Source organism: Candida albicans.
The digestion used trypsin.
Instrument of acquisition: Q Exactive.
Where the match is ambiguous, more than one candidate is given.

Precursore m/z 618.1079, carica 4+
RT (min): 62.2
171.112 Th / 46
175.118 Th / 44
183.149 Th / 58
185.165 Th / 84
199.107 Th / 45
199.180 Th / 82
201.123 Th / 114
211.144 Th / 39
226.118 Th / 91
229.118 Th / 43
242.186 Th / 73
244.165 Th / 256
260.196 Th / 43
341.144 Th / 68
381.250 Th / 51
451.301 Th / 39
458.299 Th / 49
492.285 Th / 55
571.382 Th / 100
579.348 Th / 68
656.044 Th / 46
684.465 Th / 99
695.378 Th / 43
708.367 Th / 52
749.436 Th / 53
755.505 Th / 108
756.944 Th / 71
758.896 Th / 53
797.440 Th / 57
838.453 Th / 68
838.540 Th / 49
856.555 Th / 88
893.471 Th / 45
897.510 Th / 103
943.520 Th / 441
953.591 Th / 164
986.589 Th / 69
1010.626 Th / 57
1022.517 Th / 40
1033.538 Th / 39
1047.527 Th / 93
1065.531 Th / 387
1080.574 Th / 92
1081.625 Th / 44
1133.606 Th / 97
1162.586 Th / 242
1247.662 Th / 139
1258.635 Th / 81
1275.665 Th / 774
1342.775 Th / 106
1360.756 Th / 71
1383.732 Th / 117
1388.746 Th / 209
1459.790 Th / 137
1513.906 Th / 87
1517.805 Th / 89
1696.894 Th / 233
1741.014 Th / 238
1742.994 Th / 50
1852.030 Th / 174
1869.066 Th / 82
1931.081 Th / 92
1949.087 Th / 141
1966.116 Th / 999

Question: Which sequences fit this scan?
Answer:
  NKDKVHDLDPLLAGPTAIITIPK (confidence 0.99)

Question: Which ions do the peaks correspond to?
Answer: y2 = 244.165, y4 = 458.299, y5 = 571.382, y6 = 684.465, y7 = 755.505, y8 = 856.555, y9 = 953.591, y10 = 1010.626, b9 = 1065.531, b10 = 1162.586, b11 = 1275.665, b12 = 1388.746, b13 = 1459.790, b17++ = 893.471, y8-H2O = 838.540, y19-H2O = 1966.116, b2-NH3 = 226.118, b3-NH3 = 341.144, b9-H2O = 1047.527, b11-NH3 = 1258.635, b16-H2O = 1696.894, a12 = 1360.756, int(PT-CO) = 171.112, int(PL-CO) = 183.149, int(PT) = 199.107, int(DL-CO) = 201.123, int(PL) = 211.144, int(DL) = 229.118

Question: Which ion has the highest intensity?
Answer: That's y19-H2O at m/z 1966.116, in other words the last 19 residues (VHDLDPLLAGPTAIITIPK), charge 1+ after loss of water.